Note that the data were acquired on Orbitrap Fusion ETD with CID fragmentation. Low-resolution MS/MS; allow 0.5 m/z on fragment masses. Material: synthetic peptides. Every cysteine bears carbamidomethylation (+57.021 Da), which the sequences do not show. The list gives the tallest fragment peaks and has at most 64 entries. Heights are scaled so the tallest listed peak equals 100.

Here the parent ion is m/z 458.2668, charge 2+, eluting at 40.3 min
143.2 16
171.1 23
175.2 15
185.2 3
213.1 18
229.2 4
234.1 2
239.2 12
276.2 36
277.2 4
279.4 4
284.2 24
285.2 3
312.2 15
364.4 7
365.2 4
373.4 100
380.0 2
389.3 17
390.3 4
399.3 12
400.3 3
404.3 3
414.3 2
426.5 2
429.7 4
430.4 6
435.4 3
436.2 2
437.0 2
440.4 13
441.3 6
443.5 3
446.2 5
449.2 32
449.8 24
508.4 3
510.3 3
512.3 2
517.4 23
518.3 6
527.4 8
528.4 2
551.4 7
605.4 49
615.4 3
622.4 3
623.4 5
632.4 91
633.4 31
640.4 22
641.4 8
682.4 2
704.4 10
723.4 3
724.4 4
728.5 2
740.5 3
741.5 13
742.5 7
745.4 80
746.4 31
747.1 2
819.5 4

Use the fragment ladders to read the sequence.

The neutral mass is 914.519 Da for the 2+ precursor at m/z 458.2668.

y-ion series, C-terminus onward, starting at 19.018 (water plus a proton):
y1 175.2: +156.2 = R
y2 276.2: +101.0 = T
y3 389.3: +113.1 = L/I
y4 517.4: +128.1 = K/Q
y5 632.4: +115.0 = D
y6 745.4: +113.0 = L/I
Step from the final y ion to the whole peptide (MH+): 170.1 = a gap (could be A + V, or G + L/I, in either order)

b series, read from the N-terminus, beginning at a proton (1.007):
b2 171.1: +170.1 = a gap (could be A + V, or G + L/I, in either order)
b3 284.2: +113.1 = L/I
b4 399.3: +115.1 = D
b5 527.4: +128.1 = K/Q
b6 640.4: +113.0 = L/I
b7 741.5: +101.1 = T
Step from the final b ion to the whole peptide (MH+ - H2O): 156.0 = R

These singly charged ions give only part of the sequence: [170.1]LD(K/Q)LTR. Read L as L or I.

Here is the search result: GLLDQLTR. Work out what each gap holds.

Gap 170.1 -> GL (170.106)
Peptide mass: 914.519 Da (calculated).

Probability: 0.99
Assignments: a2 at 143.2 | b2 at 171.1 | y1 at 175.2 | y2 at 276.2 | b3 at 284.2 | y6(2+) at 373.4 | y3 at 389.3 | y3 iso1 at 390.3 | b4 at 399.3 | b4 iso1 at 400.3 | precursor-H2O(2+) at 449.2 | b5-NH3 at 510.3 | y4 at 517.4 | y4 iso1 at 518.3 | b5 at 527.4 | b5 iso1 at 528.4 | y5-NH3 at 615.4 | b6-H2O at 622.4 | b6-NH3 at 623.4 | y5 at 632.4 | y5 iso1 at 633.4 | b6 at 640.4 | b6 iso1 at 641.4 | b7-H2O at 723.4 | b7-NH3 at 724.4 | y6-NH3 at 728.5 | b7 at 741.5 | b7 iso1 at 742.5 | y6 at 745.4 | y6 iso1 at 746.4